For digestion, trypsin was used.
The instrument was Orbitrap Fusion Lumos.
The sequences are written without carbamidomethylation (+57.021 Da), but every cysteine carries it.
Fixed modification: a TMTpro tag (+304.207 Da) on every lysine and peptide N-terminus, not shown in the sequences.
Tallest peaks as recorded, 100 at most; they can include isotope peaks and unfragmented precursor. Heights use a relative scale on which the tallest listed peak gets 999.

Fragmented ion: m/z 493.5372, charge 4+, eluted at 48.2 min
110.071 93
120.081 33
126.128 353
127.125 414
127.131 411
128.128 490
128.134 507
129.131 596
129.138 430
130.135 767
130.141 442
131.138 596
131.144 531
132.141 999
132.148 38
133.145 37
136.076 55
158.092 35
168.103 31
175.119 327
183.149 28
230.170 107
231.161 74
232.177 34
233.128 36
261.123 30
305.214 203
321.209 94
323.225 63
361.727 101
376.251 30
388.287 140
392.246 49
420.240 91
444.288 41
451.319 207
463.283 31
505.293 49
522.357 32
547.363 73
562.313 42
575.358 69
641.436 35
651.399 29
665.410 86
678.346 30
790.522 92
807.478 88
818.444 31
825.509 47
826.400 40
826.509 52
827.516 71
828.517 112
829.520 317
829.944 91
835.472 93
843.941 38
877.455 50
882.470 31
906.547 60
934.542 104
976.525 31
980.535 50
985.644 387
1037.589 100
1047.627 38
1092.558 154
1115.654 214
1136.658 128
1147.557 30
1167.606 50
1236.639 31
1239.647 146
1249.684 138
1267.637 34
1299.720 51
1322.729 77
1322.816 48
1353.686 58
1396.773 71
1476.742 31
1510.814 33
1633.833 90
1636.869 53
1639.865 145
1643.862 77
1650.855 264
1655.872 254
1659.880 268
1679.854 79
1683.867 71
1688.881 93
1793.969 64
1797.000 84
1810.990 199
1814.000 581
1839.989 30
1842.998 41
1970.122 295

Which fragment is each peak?
175.119 y(1) +R, 361.727 y(3)^2+ +KD, 1037.589 y(6) +LSD, 1136.658 y(7) +V, 1299.720 y(8) +Y, 1396.773 y(9) +P, 1510.814 y(10) +N, 231.161 b(1)^2+ +R, 575.358 b(2) +N, 835.472 b(4) +PY, 934.542 b(5) +V, 1047.627 b(6) +L, 1249.684 b(8) +SD, 1797.000 b(10) +KD, 158.092 y(1)-17, 818.444 b(4)-17, 547.363 a(2), 807.478 a(4), 906.547 a(5), 136.076 imm. Y, 305.214 cleaved tag, 126.128 reporter, 127.125 reporter, 127.131 reporter, 128.128 reporter, 128.134 reporter, 129.131 reporter, 129.138 reporter, 130.135 reporter, 130.141 reporter, 131.138 reporter, 131.144 reporter, 132.141 reporter, 132.148 reporter, 133.145 reporter

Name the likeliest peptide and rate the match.
* RNPYVLSDKDR (0.99)

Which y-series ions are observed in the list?
y1, y3, y6, y7, y8, y9 and y10.